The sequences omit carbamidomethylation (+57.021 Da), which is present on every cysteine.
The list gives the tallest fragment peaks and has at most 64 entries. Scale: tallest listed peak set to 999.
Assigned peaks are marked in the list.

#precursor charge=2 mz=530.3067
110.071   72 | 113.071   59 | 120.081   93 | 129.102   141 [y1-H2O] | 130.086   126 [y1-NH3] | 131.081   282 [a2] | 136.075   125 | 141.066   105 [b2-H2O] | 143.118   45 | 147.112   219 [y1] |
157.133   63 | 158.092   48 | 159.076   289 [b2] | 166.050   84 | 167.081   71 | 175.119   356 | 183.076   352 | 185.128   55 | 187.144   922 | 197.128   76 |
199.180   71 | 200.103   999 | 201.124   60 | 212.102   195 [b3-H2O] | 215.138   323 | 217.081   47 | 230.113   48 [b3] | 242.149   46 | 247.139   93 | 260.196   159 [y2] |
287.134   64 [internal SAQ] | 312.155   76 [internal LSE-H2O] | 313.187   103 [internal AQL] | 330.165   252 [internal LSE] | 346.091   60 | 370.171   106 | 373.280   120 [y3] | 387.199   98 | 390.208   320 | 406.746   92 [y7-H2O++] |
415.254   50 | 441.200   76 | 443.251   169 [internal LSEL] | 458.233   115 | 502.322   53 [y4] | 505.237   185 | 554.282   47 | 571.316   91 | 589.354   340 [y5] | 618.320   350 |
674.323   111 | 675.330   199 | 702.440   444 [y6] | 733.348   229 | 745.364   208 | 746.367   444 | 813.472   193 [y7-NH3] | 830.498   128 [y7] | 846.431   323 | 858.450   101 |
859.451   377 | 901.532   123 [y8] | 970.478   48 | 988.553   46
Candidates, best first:
1) ASAQLSELIK [0.99]
Elemental formula: C46H82N12O16 | Monoisotopic mass: 1058.5972 Da | Explained intensity: 33% | Cleavages seen: 8 of 9 | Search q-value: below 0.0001 | Order taken from the database: A1-S2

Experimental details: For digestion, trypsin was used. The instrument in this experiment was Q Exactive; ions were fragmented by HCD.